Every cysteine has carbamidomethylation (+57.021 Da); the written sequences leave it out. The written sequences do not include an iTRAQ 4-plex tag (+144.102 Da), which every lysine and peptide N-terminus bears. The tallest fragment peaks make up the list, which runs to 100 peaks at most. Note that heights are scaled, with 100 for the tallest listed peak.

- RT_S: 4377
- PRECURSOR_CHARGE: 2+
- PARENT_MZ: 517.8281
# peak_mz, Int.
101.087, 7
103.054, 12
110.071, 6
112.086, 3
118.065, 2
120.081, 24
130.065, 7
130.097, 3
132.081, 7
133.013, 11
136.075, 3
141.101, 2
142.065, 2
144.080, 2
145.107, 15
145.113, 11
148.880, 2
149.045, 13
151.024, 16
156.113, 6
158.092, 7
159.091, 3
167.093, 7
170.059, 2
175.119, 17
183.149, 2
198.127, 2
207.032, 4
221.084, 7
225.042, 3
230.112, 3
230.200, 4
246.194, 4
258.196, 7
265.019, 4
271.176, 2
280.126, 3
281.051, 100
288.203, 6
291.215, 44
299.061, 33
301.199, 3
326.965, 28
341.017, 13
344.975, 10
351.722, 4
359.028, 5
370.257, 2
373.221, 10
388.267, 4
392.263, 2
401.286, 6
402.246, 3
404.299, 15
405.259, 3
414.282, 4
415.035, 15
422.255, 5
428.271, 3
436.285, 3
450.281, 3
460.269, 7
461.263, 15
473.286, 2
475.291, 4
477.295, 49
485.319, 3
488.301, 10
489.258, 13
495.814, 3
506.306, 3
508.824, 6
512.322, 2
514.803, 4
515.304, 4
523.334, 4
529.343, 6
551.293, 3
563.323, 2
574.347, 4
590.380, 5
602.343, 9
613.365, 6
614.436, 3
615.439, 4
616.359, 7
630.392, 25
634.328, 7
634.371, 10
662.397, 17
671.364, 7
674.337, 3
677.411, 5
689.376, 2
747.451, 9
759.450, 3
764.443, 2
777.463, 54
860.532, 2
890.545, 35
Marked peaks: 112.086 -> immonium R-NH3 | 120.081 -> immonium F | 145.107 -> intact tag | 158.092 -> y1-NH3 | 175.119 -> y1 | 230.200 -> a1 | 258.196 -> b1 | 271.176 -> y2-NH3 | 288.203 -> y2 | 401.286 -> y3 | 405.259 -> b2 | 488.301 -> b3-H2O | 506.306 -> b3 | 508.824 -> prec-H2O++ | 512.322 -> y4-NH3 | 529.343 -> y4 | 613.365 -> y5-NH3 | 616.359 -> b4-H2O | 630.392 -> y5 | 634.371 -> b4 | 747.451 -> b5 | 759.450 -> y6-H2O | 777.463 -> y6 | 860.532 -> b6
Putative peptide: LFTQILR (prob. 0.99)
Modifications: only the fixed ones
Elemental formula: C46[13C]3H83N12[15N]O11
Calculated monoisotopic mass: 1033.6406 Da
Error: +1.0 ppm
Backbone bonds with an ion: 6 of 6
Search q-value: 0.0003
Organism: Homo sapiens

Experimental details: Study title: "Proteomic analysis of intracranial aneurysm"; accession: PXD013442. The sample was prepared from Homo sapiens. The sample: material: brain vessel tissue; groups in itraq mix: control and three intracranial aneurysm subgroups (pooled). The peptides result from digestion with trypsin. Spectra from LTQ Orbitrap, fragmentation method HCD.